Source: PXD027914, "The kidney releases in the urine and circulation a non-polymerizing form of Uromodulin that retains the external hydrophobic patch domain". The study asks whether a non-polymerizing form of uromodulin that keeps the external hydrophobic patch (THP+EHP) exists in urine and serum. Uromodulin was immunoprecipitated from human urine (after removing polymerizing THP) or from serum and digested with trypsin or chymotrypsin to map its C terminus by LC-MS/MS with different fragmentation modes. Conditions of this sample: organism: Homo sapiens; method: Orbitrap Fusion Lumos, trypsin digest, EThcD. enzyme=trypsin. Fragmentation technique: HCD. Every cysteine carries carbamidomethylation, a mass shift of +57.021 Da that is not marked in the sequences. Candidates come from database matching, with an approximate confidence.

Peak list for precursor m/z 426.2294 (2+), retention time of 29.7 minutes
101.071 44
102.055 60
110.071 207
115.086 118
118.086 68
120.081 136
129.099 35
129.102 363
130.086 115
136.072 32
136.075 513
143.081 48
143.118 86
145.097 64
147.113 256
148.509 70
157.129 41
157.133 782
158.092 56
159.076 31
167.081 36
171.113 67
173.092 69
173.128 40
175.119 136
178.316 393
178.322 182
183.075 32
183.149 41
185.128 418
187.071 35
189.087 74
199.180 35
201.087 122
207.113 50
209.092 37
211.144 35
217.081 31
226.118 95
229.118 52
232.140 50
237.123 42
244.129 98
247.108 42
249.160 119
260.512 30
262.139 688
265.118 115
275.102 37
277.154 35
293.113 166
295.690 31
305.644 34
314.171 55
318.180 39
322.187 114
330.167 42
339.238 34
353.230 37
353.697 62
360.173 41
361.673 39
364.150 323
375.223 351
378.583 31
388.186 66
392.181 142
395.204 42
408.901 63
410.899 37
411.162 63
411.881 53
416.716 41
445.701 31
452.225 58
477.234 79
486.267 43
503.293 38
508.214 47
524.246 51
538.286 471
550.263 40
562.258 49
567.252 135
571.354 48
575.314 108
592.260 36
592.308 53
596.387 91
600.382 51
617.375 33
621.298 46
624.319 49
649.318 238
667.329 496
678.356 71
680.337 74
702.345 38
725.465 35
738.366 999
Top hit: LAEYLDK - 0.99
Formula: C39H62N8O13; Precursor error: +0.7 ppm; Share of listed intensity explained: 61%; Bonds covered: 6 of 6; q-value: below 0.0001; Precursor neutral mass: 850.444 Da
Fragment annotation: {"y_6": 738.37, "a_2": 157.13, "y_2": 262.14, "imm. Y": 136.08, "y_5": 667.33, "y_4": 538.29, "b_2": 185.13, "y_1-H2O": 129.10, "y_3": 375.22, "int AEY": 364.15, "y_1": 147.11, "y_5-H2O": 649.32, "int EY": 293.11, "int YLD": 392.18, "int AE": 201.09, "int YL-CO": 249.16, "int EY-CO": 265.12, "y_1-NH3": 130.09, "y_2-H2O": 244.13, "b_4": 477.23, "int AE-CO": 173.09, "imm. E": 102.06, "b_3": 314.17, "int LD": 229.12, "int EY-H2O": 275.10, "int YL": 277.15, "int AE-H2O": 183.08}